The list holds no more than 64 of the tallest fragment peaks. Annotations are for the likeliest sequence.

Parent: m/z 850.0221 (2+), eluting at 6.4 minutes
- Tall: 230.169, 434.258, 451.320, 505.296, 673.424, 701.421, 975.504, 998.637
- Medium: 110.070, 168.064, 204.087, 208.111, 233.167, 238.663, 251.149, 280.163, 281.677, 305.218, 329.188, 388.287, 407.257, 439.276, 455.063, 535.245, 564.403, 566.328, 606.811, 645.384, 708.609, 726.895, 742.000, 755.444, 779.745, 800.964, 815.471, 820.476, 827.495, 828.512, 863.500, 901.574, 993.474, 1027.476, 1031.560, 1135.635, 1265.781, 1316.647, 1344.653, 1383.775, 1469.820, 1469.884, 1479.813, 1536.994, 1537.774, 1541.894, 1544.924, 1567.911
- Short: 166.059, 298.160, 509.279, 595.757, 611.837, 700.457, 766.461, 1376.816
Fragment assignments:
  451.32 y1 +K[+304.2071]
  564.40 y2 +L
  901.57 y5 +SLH
  998.64 y6 +P
  1265.78 y9 +APV
  434.26 b1 +[+304.2071]-E
  505.30 b2 +A
  701.42 b4 +PV
  1135.64 b8
  673.42 a4
  110.07 immonium H
Candidates:
1. [+304.2071]-EAPVPSLHLK[+304.2071] [99%]
Mods: a TMTpro tag on the N-terminus and a TMTpro tag on K10
Formula: C66[13C]14H133N15[15N]4O20
Matched intensity: 41%
Bond coverage: 6 of 9
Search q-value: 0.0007
Order not fixed by the main ion series: P3-V4, S6-H8

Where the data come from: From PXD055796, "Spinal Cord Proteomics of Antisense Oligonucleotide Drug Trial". Taxonomy: Homo sapiens. The sample: run type: fraction series; material: spinal cord tissue; extract: high-pH reversed-phase peptide fraction; fraction: 06. For digestion, trypsin was used. For these measurements the instrument was Orbitrap Astral and fragmentation was done by HCD.